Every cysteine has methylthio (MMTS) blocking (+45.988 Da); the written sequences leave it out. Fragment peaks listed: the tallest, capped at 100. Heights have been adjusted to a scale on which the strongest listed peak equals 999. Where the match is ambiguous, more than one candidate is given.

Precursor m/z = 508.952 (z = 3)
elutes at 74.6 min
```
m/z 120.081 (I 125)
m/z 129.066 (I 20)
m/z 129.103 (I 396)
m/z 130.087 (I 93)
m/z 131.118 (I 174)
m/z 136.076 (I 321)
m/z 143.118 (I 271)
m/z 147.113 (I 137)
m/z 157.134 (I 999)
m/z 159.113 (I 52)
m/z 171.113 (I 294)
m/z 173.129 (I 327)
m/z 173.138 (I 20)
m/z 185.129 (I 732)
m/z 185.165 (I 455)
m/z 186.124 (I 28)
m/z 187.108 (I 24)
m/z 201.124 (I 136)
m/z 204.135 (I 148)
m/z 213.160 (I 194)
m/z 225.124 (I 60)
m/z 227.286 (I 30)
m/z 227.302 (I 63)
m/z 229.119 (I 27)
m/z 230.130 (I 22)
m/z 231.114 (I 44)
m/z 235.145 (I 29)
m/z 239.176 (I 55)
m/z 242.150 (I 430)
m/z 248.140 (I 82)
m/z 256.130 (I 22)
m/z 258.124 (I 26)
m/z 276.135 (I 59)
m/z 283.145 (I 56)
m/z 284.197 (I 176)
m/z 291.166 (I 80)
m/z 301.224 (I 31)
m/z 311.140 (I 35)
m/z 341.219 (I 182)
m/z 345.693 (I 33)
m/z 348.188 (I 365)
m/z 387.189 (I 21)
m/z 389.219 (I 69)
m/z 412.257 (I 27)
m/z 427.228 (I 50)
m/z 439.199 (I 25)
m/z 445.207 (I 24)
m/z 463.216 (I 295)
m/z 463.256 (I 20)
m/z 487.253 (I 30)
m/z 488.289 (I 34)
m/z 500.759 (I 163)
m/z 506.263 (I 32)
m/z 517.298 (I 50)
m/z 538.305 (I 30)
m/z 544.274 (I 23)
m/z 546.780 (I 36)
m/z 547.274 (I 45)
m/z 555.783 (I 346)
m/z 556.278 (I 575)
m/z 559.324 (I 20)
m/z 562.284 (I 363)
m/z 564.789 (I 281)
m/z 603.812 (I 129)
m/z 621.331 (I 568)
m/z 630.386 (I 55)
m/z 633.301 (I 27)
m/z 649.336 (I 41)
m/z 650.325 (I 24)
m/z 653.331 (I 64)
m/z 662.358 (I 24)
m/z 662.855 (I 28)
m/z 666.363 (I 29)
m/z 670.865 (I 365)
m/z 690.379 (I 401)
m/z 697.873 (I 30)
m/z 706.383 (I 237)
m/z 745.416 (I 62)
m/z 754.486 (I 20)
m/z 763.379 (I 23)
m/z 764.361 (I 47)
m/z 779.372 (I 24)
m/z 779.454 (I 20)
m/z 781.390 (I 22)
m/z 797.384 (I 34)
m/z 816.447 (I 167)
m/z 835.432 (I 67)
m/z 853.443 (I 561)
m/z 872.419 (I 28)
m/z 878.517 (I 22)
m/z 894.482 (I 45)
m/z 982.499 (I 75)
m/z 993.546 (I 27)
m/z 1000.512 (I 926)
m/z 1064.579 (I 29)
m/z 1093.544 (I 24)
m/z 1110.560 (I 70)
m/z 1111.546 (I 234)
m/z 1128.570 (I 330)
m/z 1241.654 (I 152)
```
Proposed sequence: LAVLQFYKVDGSGK (almost certain)
Mods: none
Matched intensity: 84%
Bonds covered: 13 of 13
Measured neutral mass: 1523.834 Da
Fragment ions:
120.081,imm F
129.103,y1-H2O
130.087,y1-NH3
136.076,imm Y
143.118,internal AV-CO
147.113,y1
157.134,a2
171.113,internal AV
185.129,b2
185.165,internal VL-CO
186.124,y2-H2O
187.108,y2-NH3
204.135,y2
213.160,internal VL
242.150,internal LQ
248.140,internal QF-CO
276.135,internal QF
283.145,internal FY-CO
284.197,b3
291.166,y3
311.140,internal FY
341.219,internal VLQ
345.693,y7 2+
348.188,y4
389.219,internal LQF
412.257,internal AVLQ
427.228,y8 2+
439.199,internal QFY
445.207,y5-H2O
463.216,y5
488.289,internal VLQF
500.759,y9 2+
506.263,internal YKVD
538.305,internal FYKV
544.274,y6-H2O
555.783,y10-H2O 2+
556.278,y10-NH3 2+
562.284,y6
564.789,y10 2+
621.331,y11 2+
662.358,y12-NH3 2+
662.855,y12-NH3 2+ 13C
670.865,y12 2+
690.379,y7
697.873,y13-NH3 2+
706.383,y13 2+
835.432,y8-H2O
853.443,y8
982.499,y9-H2O
1000.512,y9
1110.560,y10-H2O
1111.546,y10-NH3
1128.570,y10
1241.654,y11

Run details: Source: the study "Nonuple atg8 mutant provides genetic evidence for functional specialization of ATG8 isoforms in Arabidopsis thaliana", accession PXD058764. The sample was sourced from Arabidopsis thaliana. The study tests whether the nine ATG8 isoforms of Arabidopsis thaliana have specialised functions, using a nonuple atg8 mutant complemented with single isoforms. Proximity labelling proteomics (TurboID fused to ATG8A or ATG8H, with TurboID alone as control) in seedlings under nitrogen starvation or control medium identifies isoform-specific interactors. Recorded for this sample: strain: Col-0; material: seedlings, 7-day-old; extract: streptavidin pull-down of biotinylated proteins, on-bead trypsin digest. Digestion of the proteins employed trypsin. Recorded with HCD fragmentation (instrument: Orbitrap Exploris 480).